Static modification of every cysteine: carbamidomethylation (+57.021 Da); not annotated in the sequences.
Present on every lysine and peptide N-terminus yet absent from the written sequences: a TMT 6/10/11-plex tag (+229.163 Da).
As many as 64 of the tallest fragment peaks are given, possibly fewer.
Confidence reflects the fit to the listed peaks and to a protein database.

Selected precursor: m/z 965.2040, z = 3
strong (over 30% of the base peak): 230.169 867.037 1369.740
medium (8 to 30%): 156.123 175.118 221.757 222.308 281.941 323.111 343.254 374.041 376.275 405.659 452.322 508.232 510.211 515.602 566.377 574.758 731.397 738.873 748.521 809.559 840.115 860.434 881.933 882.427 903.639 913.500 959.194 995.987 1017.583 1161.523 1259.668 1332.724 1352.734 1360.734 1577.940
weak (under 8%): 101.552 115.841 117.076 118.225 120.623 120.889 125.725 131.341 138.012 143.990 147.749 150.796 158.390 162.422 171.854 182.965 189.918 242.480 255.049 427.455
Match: LCEVEEGDKEDIDKAVK, highly likely, 90%
PTMs: only the fixed ones
Chemical formula: C114[13C]16H217N25[15N]4O41S
Monoisotopic mass: 2892.5926 Da
Intensity explained: 37%
Cleavages seen: 7 of 16
Source protein: Aldehyde dehydrogenase domain-containing protein (ALDH1A1, A0ABI7Y9T4)
Taxon: Felis catus
Measured neutral mass: 2892.590 Da
Ion assignments: {"y1": 376.275, "y4": 903.639, "y4++": 452.322, "y6++": 566.377, "y9++": 867.037, "y12++": 1017.583, "b1": 343.254, "b4": 731.397, "b5": 860.434, "b8": 1161.523, "b11++": 881.933, "b13++": 995.987, "b16++": 1259.668, "p-H2O+++": 959.194, "tag ion": 230.169}

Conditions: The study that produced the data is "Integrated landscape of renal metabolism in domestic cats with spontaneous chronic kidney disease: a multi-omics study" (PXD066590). This one is from Felis catus. Experimental condition: material: kidney cortex. Proteolysis: trypsin. Data acquired on Orbitrap Fusion Lumos.